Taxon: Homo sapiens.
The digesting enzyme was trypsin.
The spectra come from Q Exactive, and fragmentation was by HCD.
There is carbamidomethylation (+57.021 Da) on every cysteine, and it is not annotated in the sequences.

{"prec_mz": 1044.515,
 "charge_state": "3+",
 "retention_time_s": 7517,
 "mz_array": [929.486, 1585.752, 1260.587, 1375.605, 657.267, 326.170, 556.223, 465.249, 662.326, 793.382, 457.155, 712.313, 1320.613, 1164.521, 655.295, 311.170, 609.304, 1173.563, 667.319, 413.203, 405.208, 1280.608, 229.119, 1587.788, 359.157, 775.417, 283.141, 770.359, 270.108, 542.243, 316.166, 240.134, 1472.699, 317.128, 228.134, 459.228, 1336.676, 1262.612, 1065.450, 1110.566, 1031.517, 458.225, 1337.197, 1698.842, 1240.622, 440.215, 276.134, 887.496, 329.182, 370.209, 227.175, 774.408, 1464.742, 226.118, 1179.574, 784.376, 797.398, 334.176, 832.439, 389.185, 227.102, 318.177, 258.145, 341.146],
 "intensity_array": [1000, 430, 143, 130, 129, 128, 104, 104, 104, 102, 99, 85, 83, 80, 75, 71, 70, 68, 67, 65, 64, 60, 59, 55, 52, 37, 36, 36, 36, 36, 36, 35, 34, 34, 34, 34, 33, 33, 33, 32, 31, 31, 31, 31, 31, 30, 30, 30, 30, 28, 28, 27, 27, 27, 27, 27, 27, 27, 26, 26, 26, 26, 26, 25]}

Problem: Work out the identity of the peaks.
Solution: 662.33: y5, 775.42: y6, 832.44: y7, 929.49: y8, 465.25: y8++, 1173.56: y10, 1260.59: y11, 1375.61: y12, 1585.75: y14, 793.38: y14++, 1698.84: y15, 334.18: b3, 609.30: b5, 1065.45: b9, 1164.52: b10, 1320.61: b12, 784.38: y14-H2O++, 316.17: b3-H2O, 226.12: int. QP, 227.18: int. IL, 229.12: int. EV, 270.11: int. DPG, 276.13: int. FQ, 326.17: int. PLD, 341.15: int. QPD, 413.20: int. PLDS, 457.16: int. PDDE, 542.24: int. PLDSE, 556.22: int. PDDEV, 655.30: int. PDDEVV

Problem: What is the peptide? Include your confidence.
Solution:
* VSFFQPDDEVVGILPLDSEDPGLCEVVR [99%]

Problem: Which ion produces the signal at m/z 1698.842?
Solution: You are looking at y15 at m/z 1698.842, which corresponds to the last 15 residues (LPLDSEDPGLCEVVR), charge 1+.

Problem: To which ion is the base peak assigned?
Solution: Identity of m/z 929.486: y8 - the last 8 residues (PGLCEVVR), charge 1+.

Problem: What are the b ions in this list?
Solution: b3, b5, b9, b10 and b12.